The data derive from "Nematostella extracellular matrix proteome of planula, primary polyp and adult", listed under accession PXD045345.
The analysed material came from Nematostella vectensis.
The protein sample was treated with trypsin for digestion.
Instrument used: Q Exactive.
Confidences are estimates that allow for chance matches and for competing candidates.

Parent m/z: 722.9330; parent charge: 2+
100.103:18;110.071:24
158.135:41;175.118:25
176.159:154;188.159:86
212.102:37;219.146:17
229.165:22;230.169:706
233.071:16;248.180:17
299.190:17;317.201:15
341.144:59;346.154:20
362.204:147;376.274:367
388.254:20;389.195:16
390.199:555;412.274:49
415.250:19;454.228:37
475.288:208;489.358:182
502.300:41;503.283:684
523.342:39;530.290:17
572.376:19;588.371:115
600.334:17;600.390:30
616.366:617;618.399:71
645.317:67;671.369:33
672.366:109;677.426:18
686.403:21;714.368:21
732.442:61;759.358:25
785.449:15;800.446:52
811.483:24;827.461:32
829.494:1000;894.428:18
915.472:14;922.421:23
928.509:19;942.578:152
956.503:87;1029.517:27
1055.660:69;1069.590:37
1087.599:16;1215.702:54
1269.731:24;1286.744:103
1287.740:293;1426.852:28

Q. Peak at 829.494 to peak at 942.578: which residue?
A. Spacing 113.084 -> leucine or isoleucine (L/I), residue mass 113.084.

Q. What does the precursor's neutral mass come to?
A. 1443.851 Da, obtained as 2 × (m/z − 1.00728).

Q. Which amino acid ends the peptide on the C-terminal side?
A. K, that is, lysine.

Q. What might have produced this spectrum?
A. [TMT6plex]-C[Carbamidomethyl]IIPNELK[TMT6plex]
Match confidence: 99%
Alternative assignments: nothing close

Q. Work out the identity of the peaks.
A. y1 at 376.274, y2 at 489.358, y3 at 618.399, y4 at 732.442, y5 at 829.494, y5++ at 415.250, y6 at 942.578, y7 at 1055.660, b1 at 390.199, b2 at 503.283, b3 at 616.366, b5 at 827.461, b6 at 956.503, b7 at 1069.590, y3-H2O at 600.390, y5-H2O at 811.483, a1 at 362.204, a2 at 475.288, a3 at 588.371, a6 at 928.509, internal-PN at 212.102, internal-PNE at 341.144, internal-IPNE at 454.228, tag ion at 230.169

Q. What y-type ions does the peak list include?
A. y1, y2, y3, y4, y5, y6 and y7.